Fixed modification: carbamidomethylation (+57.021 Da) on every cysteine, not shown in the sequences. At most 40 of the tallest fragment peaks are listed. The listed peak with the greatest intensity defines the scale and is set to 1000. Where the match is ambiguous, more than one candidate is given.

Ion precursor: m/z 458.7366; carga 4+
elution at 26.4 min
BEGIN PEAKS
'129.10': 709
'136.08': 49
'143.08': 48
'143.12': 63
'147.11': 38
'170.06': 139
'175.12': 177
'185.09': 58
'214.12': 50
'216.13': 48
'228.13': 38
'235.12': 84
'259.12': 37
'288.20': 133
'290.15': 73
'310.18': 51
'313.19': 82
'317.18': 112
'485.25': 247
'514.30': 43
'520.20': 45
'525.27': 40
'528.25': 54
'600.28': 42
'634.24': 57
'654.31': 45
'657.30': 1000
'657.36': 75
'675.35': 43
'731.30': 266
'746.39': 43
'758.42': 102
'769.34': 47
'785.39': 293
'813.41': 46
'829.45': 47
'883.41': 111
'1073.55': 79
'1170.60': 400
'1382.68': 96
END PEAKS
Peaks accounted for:
175.12  y1
235.12  b2
288.20  y2
313.19  internal PSK
485.25  y8-17(2+)
514.30  y4
525.27  internal PSKPD
813.41  y6-17
1073.55  y9
1170.60  y10
1382.68  y12
Leading candidate: HPSKPDPSGVCRPELR
Reliability: highly likely, 90%
Theoretical neutral mass: 1830.9159 Da
Matched intensity: 27%
Backbone bonds with an ion: 7 of 15
Taxon: Schistosoma mansoni
Measured neutral mass: 1830.917 Da
Residues the ladder does not order: H1-P2, S3-K4, P5-D6, S8-R12, P13-E14

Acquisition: organism=Schistosoma mansoni. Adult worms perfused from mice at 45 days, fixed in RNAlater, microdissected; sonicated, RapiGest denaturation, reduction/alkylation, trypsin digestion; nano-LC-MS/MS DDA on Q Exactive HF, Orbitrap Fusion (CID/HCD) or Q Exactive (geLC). Sample details: material: esophageal fragment; time: adult, 45 days after mouse infection. Protein digestion was performed with trypsin.